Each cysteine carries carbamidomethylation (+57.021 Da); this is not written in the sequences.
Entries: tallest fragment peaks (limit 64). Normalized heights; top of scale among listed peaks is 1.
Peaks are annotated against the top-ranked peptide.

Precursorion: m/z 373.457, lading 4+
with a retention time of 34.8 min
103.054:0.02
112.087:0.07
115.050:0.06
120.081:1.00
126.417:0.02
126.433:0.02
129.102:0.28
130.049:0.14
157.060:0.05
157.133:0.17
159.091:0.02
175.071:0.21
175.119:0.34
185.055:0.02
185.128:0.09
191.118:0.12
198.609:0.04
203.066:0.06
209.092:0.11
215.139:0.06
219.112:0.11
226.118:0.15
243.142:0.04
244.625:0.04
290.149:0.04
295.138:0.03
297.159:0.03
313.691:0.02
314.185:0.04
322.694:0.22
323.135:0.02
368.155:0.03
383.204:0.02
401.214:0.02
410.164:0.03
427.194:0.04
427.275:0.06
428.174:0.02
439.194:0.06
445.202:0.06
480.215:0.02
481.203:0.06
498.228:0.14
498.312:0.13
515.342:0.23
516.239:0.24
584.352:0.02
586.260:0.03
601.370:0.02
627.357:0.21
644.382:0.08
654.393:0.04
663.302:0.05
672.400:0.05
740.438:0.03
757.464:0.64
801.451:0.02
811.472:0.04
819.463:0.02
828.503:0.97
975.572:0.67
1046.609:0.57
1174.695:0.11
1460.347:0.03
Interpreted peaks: 175.119 y1, 515.342 y4, 644.382 y5, 322.694 y5++, 757.464 y6, 828.503 y7, 975.572 y8, 1046.609 y9, 1174.695 y10, 203.066 b2, 445.202 b4, 516.239 b5, 663.302 b6, 427.275 y3-NH3, 498.312 y4-NH3, 627.357 y5-NH3, 313.691 y5-H2O++, 314.185 y5-NH3++, 740.438 y6-NH3, 811.472 y7-NH3, 185.055 b2-H2O, 427.194 b4-H2O, 428.174 b4-NH3, 498.228 b5-H2O, 175.071 a2, 157.133 int. AL-CO, 185.128 int. AL, 191.118 int. AF-CO, 219.112 int. AF, 243.142 int. NK, 290.149 int. AFA, 401.214 int. SNKA, 112.087 Imm-R-NH3, 120.081 Imm-F
First choice: DSNKAFALEALRR
Reliability: very high, 99%
Modifications: none
Calculated monoisotopic mass: 1489.8001 Da
Share of listed intensity explained: 82%
Bond coverage: 9 of 12
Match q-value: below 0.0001
Source protein: Uncharacterized protein (SMACR_05514, A0A8S8ZXK1)
Residues: 142-154
Organism: Sordaria macrospora
Observed mass: 1489.799 Da
Order not fixed by the main ion series: D1-S2, A10-R12

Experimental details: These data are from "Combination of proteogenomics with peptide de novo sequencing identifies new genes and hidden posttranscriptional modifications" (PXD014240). Taxonomy: Sordaria macrospora. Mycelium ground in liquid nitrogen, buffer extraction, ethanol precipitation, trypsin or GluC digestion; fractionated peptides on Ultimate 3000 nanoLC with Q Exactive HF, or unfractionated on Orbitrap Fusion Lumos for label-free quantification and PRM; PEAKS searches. Sample details: strain: R19027 (wild type); genotype: wild type; genome: PRJNA391581; material: mycelium; time: 7 days; medium: BMM liquid medium; method: trypsin digestion, pH 8. Enzyme: trypsin.